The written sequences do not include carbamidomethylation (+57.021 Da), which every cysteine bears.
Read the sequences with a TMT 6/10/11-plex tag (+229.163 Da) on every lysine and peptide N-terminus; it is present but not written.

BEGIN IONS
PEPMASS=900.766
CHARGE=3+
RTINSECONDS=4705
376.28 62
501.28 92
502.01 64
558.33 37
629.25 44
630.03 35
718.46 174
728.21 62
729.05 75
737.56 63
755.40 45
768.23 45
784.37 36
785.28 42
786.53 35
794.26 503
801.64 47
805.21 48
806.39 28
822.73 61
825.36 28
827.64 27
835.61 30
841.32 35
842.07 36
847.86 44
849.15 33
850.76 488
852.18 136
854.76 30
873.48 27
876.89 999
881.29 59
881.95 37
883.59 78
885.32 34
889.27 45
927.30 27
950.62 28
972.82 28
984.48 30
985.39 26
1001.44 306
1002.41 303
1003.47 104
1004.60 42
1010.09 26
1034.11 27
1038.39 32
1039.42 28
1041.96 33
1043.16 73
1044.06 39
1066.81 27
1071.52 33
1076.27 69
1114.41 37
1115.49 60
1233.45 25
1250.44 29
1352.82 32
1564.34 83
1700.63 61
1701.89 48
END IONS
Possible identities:
1) S(ph)PSM(ox)AQDSGASELLPNGDLEK (0.65)
2) SPS(ph)M(ox)AQDSGASELLPNGDLEK (0.15)
3) SPSM(ox)AQDS(ph)GASELLPNGDLEK (0.05)
These differ only in where the modification sits.
From protein: DNA (cytosine-5)-methyltransferase 3A (DNMT3A, Q9Y6K1)
Residues: 75-95
Fragment ions, taking the likeliest candidate:
  794.26 b13^2
  850.76 b14^2
  1001.44 y7
  501.28 y7^2
  728.21 b4
  376.28 y1
  629.25 b10^2
  1041.96 b18^2
  927.30 b6

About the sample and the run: In terms of species, the sample is from Homo sapiens. The sample: strain: HEK293T; material: cells; extract: phosphopeptide enrichment (Fe-NTA); fraction: 5. Protease used: trypsin. The instrument in this experiment was Orbitrap Fusion Lumos; ions were fragmented by CID. Expect fragment mass errors of up to 0.5 m/z.